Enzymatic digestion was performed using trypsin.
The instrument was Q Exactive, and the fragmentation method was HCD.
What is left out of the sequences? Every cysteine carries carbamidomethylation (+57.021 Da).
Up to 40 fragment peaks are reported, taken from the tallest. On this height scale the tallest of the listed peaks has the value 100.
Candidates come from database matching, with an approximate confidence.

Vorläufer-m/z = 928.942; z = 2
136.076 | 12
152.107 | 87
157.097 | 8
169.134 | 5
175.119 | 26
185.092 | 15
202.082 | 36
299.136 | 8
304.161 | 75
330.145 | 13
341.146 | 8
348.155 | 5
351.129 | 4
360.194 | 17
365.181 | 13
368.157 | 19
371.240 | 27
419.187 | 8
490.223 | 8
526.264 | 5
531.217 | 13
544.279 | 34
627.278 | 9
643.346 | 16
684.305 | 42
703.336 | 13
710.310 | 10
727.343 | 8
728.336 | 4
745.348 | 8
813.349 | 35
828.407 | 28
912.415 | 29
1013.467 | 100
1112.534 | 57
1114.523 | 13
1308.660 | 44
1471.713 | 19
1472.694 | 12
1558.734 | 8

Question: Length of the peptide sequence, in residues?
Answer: Peptide length = 16 residues.

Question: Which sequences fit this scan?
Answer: {"SNPSYK(+68.03)VTVEGHADER": "99%"}

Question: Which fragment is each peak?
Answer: 1013.467 -> y9 | 304.161 -> y2 | 1112.534 -> y10 | 1308.660 -> y11 | 684.305 -> y6 | 202.082 -> b2 | 813.349 -> y7 | 544.279 -> int. PSYK(+68.03) | 912.415 -> y8 | 828.407 -> y14²⁺ | 175.119 -> y1 | 1471.713 -> y12 | 368.157 -> b4-H2O | 360.194 -> int. YK(+68.03) | 643.346 -> int. PSYK(+68.03)V | 185.092 -> int. PS | 330.145 -> int. PSY-H2O | 531.217 -> b5-H2O | 136.076 -> imm(Y) | 627.278 -> y5 | 1558.734 -> y13 | 727.343 -> b6-H2O | 745.348 -> b6 | 490.223 -> y4 | 299.136 -> b3 | 419.187 -> y3 | 157.097 -> int. PS-CO | 348.155 -> int. PSY | 728.336 -> b6-NH3